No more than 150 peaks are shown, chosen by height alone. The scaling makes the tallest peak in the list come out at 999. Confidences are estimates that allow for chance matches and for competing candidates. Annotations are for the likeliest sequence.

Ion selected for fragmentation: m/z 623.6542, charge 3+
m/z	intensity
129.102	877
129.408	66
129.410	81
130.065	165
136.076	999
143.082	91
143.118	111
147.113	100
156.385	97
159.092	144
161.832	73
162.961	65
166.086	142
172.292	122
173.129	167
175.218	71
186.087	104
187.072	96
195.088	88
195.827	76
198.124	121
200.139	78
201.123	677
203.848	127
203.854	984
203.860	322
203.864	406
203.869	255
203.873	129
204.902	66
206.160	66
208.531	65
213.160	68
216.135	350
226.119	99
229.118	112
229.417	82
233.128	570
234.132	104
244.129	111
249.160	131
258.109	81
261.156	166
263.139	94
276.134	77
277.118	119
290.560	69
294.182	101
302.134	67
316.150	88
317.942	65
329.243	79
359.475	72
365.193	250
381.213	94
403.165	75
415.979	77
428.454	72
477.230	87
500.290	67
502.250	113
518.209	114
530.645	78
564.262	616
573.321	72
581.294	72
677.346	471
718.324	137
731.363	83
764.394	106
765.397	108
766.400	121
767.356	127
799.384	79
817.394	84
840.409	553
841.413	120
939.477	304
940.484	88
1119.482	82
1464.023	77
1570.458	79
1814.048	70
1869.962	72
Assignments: 147.113 is y_1, 261.156 is y_2, 477.230 is y_4, 564.262 is y_5, 677.346 is y_6, 840.409 is y_7, 939.477 is y_8, 201.123 is b_2, 502.250 is b_5, 718.324 is b_7, 817.394 is b_8, 129.102 is y_1-H2O, 244.129 is y_2-NH3, 799.384 is b_8-H2O, 173.129 is a_2, 302.134 is internal SDV, 316.150 is internal DVT, 136.076 is imm. Y, 841.413 is y_7 13C, 940.484 is y_8 13C
Top hit: VTSDVTDVIVYLSSENK
ID confidence: 99%
Mods: none
Elemental formula: C81H133N19O31
Theoretical neutral mass: 1867.9415 Da
Precursor mass error: -0.4 ppm
Matched intensity: 41%
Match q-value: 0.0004
Neutral mass: 1867.941 Da

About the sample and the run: Proteins were cut into peptides with trypsin. The peptides were measured on Q Exactive.